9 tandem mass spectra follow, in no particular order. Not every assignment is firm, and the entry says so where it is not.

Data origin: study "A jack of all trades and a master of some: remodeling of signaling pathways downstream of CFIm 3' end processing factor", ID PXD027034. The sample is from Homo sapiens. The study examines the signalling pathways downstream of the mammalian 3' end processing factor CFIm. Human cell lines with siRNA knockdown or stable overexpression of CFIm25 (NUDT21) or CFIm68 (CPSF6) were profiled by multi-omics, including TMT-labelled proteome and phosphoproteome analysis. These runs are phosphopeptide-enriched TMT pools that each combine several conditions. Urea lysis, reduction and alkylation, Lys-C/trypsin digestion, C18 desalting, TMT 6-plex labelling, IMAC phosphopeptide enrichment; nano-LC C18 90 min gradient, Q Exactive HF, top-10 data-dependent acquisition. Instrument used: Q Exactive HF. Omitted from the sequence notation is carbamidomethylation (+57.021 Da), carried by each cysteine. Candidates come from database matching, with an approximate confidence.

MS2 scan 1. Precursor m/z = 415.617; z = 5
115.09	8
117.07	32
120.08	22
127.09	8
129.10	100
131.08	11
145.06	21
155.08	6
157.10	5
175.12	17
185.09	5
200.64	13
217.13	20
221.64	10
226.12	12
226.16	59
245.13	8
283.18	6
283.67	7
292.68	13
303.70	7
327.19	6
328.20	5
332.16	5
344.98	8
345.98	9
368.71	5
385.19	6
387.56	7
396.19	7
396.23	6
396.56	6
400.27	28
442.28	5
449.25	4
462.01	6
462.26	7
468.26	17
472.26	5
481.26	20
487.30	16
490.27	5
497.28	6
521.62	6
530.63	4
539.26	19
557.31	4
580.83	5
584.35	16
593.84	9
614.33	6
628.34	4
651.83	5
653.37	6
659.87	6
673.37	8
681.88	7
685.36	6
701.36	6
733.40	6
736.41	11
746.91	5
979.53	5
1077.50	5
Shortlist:
#1 SGPKPFSAPKPQTS(ph)PSPKR, 98%
Monoisotopic mass: 2073.0408 Da | Backbone bonds with an ion: 9 of 18 | Source protein: Adenylyl cyclase-associated protein 1 (CAP1, Q01518)
Fragment annotation:
117.07 a2
120.08 immonium F
145.06 b2
175.12 y1
200.64 y3^2
283.18 int. GPK
283.67 y5-H2O^2
292.68 y5^2
327.19 y6-H3PO4^2
332.16 int. PFS
400.27 y3
449.25 b5-H2O
487.30 y4
490.27 b10-H2O^2
539.26 y9^2
557.31 int. PKPFS
584.35 y5
614.33 b6
628.34 int. PKPFSA
651.83 y11^2
653.37 y6-H3PO4
673.37 a7
681.88 y13-H3PO4^2
701.36 b7
979.53 b10-H2O
1077.50 y9

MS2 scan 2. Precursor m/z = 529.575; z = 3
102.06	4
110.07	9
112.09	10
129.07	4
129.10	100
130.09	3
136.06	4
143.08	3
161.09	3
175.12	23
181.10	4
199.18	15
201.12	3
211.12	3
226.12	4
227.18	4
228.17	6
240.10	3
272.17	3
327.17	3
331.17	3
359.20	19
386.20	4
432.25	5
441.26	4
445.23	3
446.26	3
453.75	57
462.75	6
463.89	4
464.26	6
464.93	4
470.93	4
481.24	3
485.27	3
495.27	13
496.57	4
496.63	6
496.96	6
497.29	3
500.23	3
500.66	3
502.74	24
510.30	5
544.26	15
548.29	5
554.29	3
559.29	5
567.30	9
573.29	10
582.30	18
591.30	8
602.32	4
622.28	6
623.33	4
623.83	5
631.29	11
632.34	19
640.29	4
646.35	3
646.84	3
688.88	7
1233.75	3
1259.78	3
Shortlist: unknown

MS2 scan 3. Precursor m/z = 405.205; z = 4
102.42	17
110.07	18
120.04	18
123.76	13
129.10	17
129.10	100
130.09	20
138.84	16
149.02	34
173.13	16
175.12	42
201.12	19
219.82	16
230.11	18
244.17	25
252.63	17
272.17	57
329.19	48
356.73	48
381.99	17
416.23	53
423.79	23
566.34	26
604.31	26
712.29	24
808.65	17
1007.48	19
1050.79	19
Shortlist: no confident match

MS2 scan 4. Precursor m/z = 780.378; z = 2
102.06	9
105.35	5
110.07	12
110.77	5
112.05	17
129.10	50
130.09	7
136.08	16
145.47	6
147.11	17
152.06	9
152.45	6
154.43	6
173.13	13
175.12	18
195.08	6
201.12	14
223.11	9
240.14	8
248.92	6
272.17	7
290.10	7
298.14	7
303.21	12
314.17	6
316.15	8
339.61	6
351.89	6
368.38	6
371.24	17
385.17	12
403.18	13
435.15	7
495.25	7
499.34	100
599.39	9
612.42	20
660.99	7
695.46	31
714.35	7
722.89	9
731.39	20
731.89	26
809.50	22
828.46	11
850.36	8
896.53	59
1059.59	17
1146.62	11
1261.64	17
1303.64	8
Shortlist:
#1 LSDSYSNT(ph)LPVRK, 98%
Monoisotopic mass: 1558.7392 Da | Backbone bonds with an ion: 7 of 12 | Source protein: BAR/IMD domain-containing adapter protein 2 (BAIAP2, Q9UQB8)
Fragment annotation:
129.10 y1-H2O
130.09 y1-NH3
136.08 immonium Y
147.11 y1
173.13 a2
201.12 b2
290.10 int. SDS
298.14 b3-H2O
303.21 y2
316.15 b3
385.17 b4-H2O
403.18 b4
499.34 y4
612.42 y5
695.46 y6-H3PO4
731.39 precursor-H3PO4^2
731.89 precursor-H3PO4^2 13C
809.50 y7-H3PO4
850.36 b8-H3PO4
896.53 y8-H3PO4
1059.59 y9-H3PO4
1146.62 y10-H3PO4
1261.64 y11-H3PO4

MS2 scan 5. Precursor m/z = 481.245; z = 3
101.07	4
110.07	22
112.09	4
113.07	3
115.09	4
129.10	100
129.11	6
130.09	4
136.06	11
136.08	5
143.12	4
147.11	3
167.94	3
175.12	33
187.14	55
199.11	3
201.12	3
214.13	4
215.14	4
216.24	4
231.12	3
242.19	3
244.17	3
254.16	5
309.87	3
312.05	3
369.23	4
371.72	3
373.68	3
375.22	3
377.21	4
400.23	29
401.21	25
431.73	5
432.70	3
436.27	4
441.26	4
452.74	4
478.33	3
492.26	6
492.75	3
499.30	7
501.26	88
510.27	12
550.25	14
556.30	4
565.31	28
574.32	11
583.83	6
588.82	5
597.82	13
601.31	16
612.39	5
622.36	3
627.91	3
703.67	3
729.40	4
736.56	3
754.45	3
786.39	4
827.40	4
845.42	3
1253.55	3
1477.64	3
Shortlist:
#1 TLKPTYRT(ph)PER, 80%
#2 TLKPT(ph)YRTPER, 20%
These differ only in where the modification sits.
Fragment annotation (first sequence):
112.09 immonium R-NH3
136.08 immonium Y
175.12 y1
187.14 a2
215.14 b2
401.21 y3
452.74 y7-H3PO4^2
501.26 y8-H3PO4^2
550.25 y8^2
565.31 y9-H3PO4^2

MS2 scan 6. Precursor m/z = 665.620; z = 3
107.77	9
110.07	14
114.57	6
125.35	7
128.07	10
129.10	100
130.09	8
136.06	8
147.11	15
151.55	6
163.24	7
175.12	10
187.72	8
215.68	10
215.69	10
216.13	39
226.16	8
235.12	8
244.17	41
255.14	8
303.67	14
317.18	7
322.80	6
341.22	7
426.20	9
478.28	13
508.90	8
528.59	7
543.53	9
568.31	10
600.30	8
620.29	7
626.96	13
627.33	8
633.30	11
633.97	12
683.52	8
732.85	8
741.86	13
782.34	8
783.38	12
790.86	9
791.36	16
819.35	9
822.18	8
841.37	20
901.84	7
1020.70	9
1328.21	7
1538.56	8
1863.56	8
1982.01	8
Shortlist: unknown

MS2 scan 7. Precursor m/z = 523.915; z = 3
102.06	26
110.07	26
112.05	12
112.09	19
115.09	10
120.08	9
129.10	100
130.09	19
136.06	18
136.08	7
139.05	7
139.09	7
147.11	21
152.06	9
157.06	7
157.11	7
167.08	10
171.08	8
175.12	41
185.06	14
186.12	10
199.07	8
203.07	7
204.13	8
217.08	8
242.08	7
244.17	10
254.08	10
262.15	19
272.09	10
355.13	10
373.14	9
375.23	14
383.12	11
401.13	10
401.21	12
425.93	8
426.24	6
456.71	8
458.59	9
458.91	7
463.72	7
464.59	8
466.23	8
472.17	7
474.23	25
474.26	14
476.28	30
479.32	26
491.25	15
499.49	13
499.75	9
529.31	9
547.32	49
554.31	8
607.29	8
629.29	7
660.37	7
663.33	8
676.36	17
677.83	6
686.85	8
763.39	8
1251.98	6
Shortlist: no reliable match

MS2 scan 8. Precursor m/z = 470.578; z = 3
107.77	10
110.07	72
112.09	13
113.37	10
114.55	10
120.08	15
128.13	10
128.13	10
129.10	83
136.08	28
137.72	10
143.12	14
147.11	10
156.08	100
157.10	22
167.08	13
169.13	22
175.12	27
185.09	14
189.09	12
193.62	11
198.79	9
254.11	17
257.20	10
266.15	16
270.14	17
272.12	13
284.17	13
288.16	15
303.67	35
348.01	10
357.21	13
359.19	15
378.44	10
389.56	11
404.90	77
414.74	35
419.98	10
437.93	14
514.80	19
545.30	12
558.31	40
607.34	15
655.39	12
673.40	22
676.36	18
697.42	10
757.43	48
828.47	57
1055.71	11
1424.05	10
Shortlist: none found

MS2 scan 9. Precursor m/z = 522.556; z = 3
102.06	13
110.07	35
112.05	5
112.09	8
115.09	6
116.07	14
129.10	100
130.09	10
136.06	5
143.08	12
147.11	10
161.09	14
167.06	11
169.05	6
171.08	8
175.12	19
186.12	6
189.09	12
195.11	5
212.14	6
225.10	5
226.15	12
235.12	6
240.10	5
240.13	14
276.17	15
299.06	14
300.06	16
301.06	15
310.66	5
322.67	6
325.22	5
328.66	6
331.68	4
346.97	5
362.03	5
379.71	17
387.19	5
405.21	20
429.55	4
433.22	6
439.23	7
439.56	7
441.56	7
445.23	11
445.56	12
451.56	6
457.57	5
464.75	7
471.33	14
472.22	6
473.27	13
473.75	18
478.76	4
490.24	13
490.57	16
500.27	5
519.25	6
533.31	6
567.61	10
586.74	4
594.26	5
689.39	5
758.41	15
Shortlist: not identified